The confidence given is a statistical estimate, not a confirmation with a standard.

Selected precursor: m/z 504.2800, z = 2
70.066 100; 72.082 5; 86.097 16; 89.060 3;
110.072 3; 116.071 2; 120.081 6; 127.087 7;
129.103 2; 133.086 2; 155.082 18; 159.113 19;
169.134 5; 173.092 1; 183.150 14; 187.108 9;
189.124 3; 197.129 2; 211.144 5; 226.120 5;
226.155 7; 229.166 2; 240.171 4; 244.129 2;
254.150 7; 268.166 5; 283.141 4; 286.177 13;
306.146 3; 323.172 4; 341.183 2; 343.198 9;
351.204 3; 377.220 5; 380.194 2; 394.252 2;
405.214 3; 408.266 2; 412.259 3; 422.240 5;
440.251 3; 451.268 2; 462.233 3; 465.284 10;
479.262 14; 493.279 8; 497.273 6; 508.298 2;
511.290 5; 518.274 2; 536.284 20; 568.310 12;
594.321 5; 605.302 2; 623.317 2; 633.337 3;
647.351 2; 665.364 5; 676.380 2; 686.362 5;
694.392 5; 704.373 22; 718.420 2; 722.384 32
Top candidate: SVGPVGPAGPIG
Assignment confidence: 99%
Other candidates: none
Molecular formula: C45H74N12O14
Calculated mass: 1006.5447 Da
Mass error: +0.7 ppm
Cleavages seen: 9 of 11
Protein match: Collagen alpha-2(I) chain (COL1A2, P08123)
Taxon: Homo sapiens
Identified fragments: 189.124 y(2) +IG | 286.177 y(3) +P | 343.198 y(4) +G | 511.290 y(6) +PA | 568.310 y(7) +G | 187.108 b(2) +SV | 244.129 b(3) +G | 341.183 b(4) +P | 440.251 b(5) +V | 497.273 b(6) +G | 594.321 b(7) +P | 665.364 b(8) +A | 722.384 b(9) +G | 268.166 y(3)-H2O | 226.120 b(3)-H2O | 323.172 b(4)-H2O | 422.240 b(5)-H2O | 479.262 b(6)-H2O | 647.351 b(8)-H2O | 704.373 b(9)-H2O | 159.113 a(2) | 412.259 a(5) | 694.392 a(9) | 127.087 internal GP-CO | 155.082 internal GP | 169.134 internal PV-CO | 183.150 internal PI-CO | 197.129 internal PV | 211.144 internal PI | 254.150 internal VGP | 283.141 internal GPAG | 351.204 internal PVGP | 70.066 imm P | 72.082 imm V | 86.097 imm L/I

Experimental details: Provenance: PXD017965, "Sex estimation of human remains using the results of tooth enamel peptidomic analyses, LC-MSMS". organism=Homo sapiens. The analysis was done without digesting the sample with a protease. The peptides were measured on Q Exactive.